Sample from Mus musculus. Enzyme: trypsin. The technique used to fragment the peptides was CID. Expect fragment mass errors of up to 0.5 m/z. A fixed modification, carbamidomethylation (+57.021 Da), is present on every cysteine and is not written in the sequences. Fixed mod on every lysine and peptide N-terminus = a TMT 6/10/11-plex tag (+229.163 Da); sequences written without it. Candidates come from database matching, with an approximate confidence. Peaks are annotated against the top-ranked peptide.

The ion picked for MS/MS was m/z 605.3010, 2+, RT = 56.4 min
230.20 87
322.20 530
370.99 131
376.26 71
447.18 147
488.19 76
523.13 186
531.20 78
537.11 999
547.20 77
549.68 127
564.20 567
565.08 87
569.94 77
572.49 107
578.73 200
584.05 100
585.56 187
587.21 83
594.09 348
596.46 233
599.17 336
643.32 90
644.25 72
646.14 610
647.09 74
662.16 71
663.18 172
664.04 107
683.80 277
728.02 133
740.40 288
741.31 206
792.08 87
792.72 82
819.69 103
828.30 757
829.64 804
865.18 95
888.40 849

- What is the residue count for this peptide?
  The peptide has 8 residues.

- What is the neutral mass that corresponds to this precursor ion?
  Taking the proton mass 1.00728 off the m/z and then multiplying by 2 gives 1208.587 Da.

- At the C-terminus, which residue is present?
  R, arginine.

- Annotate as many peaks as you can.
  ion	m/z
y2+	322.20
y4+	564.20
y7+	865.18
b3+	531.20
b4+	646.14
b6+	888.40
y4-NH3+	547.20
y5-NH3+	662.16
precursor-H2O++	596.46
y4+ iso1	565.08
b4+ iso1	647.09

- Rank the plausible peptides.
  DGEDIEFR
Reliability: fairly high, 85%

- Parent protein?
  Sine oculis-binding protein homolog (Sobp, Q0P5V2), residues 55 to 62.